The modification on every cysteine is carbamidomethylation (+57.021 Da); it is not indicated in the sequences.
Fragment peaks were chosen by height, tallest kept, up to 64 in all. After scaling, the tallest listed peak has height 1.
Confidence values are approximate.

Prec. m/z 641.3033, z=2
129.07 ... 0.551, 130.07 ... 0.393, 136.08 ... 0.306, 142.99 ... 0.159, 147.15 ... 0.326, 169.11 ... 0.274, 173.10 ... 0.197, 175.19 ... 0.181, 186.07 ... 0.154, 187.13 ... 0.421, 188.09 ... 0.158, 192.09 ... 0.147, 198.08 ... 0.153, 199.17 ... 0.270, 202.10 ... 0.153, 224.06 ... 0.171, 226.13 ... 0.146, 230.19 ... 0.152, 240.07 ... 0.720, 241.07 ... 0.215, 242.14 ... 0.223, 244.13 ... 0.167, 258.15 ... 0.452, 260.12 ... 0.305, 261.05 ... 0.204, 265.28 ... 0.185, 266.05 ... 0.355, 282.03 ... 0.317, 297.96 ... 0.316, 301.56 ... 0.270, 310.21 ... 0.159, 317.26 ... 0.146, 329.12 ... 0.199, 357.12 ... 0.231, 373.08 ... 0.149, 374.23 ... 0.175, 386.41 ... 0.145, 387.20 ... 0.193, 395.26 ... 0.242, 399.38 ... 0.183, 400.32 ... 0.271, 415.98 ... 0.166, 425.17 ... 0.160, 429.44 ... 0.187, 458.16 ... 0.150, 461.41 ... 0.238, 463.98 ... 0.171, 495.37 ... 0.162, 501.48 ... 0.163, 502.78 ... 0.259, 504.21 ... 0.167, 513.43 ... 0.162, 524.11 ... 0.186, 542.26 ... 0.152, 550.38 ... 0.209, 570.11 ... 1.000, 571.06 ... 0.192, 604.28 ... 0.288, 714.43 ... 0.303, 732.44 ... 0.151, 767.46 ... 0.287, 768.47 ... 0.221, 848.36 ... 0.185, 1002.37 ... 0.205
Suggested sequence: [Acetyl]-SQEQYTENLK
ID confidence: 0.99
Could also be: none
Modified residues: acetylation on the N-terminus
Calculated monoisotopic mass: 1280.5885 Da
Precursor mass error: +2.8 ppm
Intensity explained: 24%
Bond coverage: 7 of 9
Measured neutral mass: 1280.592 Da
Annotated peaks: y1 = 147.15, y2 = 260.12, y3 = 374.23, y5 = 604.28, y6 = 767.46, b2 = 258.15, b3 = 387.20, y1-H2O = 129.07, b2-H2O = 240.07, a2 = 230.19, Imm-Y = 136.08

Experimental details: The study covers Saccharomyces cerevisiae and Caenorhabditis elegans. Sample details: strain: BY4741 pdr5 deletion; material: whole-cell lysate; medium: SC-Ura with 2% galactose; time: 6 h galactose induction. Source instrument: Orbitrap Fusion Lumos. The fragment scans are low resolution (about ±0.5 m/z).